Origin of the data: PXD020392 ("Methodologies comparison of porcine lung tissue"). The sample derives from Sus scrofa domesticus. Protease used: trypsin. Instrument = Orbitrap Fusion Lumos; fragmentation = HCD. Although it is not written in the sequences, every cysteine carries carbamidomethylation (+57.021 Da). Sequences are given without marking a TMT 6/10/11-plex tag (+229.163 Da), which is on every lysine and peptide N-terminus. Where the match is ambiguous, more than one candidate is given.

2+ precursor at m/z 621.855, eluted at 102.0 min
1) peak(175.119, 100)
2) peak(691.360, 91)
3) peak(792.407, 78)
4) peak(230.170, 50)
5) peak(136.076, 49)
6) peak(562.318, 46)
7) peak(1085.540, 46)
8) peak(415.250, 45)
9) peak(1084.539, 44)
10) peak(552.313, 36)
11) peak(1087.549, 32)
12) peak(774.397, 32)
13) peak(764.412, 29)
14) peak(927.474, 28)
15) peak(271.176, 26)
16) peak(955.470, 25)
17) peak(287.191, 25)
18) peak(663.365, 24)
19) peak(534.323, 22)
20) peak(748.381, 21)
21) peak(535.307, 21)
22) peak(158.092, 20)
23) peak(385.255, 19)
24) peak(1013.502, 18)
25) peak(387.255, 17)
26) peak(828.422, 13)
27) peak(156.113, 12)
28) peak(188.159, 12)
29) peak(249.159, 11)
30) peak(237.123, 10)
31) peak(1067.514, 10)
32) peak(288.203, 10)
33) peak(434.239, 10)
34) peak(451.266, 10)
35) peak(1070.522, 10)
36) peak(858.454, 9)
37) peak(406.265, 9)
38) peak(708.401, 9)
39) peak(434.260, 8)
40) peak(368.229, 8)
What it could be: {"GFTPPEPLR": "confident, 99%"}
Elemental formula: C55[13C]4H92N13[15N]O15 | Monoisotopic mass: 1241.6971 Da | Matched intensity: 29% | Bond coverage: 6 of 8 | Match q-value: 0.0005 | Measured neutral mass: 1241.695 Da
Labelled peaks:
ion	m/z
y1	175.12
tag ion	230.17
y2-17	271.18
b1	287.19
b3	535.31
y1-17	158.09
y3	385.26
y2	288.20
b6	858.45
a2	406.27
y6	708.40
b2	434.26
y3-17	368.23
Probable co-eluting peptide: GQFETYLR, 2+, precursor 621.84. Ions: b2 415.25, y3 451.27, y4 552.31, b3 562.32, b4 691.36, b5 792.41, y6 828.42, b6 955.47